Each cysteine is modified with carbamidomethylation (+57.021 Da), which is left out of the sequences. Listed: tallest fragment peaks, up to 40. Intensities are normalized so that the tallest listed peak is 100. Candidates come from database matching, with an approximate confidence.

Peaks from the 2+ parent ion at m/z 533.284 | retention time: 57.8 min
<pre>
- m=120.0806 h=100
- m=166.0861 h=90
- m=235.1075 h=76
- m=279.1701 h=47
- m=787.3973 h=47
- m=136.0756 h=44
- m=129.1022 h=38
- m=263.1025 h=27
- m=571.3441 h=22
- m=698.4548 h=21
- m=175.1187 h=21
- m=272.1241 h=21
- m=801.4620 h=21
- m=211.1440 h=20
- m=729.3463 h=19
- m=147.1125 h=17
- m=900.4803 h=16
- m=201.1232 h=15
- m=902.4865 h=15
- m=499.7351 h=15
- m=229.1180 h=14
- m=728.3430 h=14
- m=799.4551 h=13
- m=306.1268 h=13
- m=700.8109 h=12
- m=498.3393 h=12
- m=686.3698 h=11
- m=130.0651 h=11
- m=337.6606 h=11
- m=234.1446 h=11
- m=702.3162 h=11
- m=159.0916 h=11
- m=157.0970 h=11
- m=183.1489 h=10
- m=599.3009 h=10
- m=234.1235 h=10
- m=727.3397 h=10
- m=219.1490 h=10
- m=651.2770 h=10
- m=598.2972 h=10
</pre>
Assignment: FKDEGPILF
Est. probability: 50%
Measured neutral mass: 1064.553 Da
Identified fragments:
166.0861,y1
279.1701,y2
337.6606,b6(2+)
787.3973,b7
900.4803,b8
120.0806,F immonium

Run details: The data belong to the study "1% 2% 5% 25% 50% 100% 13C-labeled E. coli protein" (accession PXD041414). Sample organism: Escherichia coli. Protein digestion was performed with trypsin. Fragment spectra were generated by HCD and measured on Orbitrap Fusion.